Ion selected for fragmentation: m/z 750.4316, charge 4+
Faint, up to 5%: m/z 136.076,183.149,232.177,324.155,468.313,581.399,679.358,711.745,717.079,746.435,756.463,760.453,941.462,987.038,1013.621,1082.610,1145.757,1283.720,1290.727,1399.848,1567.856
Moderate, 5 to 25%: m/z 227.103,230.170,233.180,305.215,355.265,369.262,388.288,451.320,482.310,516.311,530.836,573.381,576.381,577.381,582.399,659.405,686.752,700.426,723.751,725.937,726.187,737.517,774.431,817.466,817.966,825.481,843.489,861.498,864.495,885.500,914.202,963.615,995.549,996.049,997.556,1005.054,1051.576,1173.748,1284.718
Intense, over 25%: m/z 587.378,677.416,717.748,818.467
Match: (+304.21)-K(+304.21)PEPIPEPK(+304.21)EPS(+79.97)PEK(+304.21) [99%]
Modifications: a TMTpro tag on the N-terminus, a TMTpro tag on K1, a TMTpro tag on K9, phosphorylation on S12 and a TMTpro tag on K15
Monoisotopic mass: 2997.6934 Da
Explained intensity: 40%
Backbone bonds with an ion: 8 of 14
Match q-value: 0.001
Source protein: Serine/arginine repetitive matrix protein 1 (SRRM1, Q8IYB3)
Neutral mass: 2997.697 Da
Residues whose order the peaks leave open: P2-E3, P6-E7, P8-E10, P11-S12, P13-E14
Interpreted peaks: tag ion at 305.215 | internal PEP at 324.155 | b1^2 at 369.262 | y1 at 451.320 | b3^2 at 482.310 | b4^2 at 530.836 | b5^2 at 587.378 | y3-H2O at 659.405 | y3 at 677.416 | b10^3 at 686.752 | b7^2 at 700.426 | p-H3PO4^4 at 725.937 | p-H3PO4^4+i at 726.187 | b1 at 737.517 | y4-H3PO4 at 746.435 | internal PEPK(+304.21) at 756.463 | y5-H3PO4 at 843.489 | y10-H3PO4^2 at 864.495 | internal PEPK(+304.21)E at 885.500 | y5 at 941.462 | b3 at 963.615 | y14-H3PO4^2 at 1082.610 | a5 at 1145.757 | b5 at 1173.748 | b7 at 1399.848

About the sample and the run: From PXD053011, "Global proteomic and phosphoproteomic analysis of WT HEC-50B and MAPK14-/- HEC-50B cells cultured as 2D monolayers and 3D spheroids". The specimen is from Homo sapiens. Experimental condition: strain: HEC-50B; material: cells; time: 12 days culture; extract: phosphopeptides (Fe-NTA enrichment); mixed conditions: wild type and MAPK14 knockout, 2D monolayer and 3D spheroid; fraction: 4. Proteins were digested with trypsin. Spectra were acquired by HCD fragmentation; the instrument was Orbitrap Exploris 480.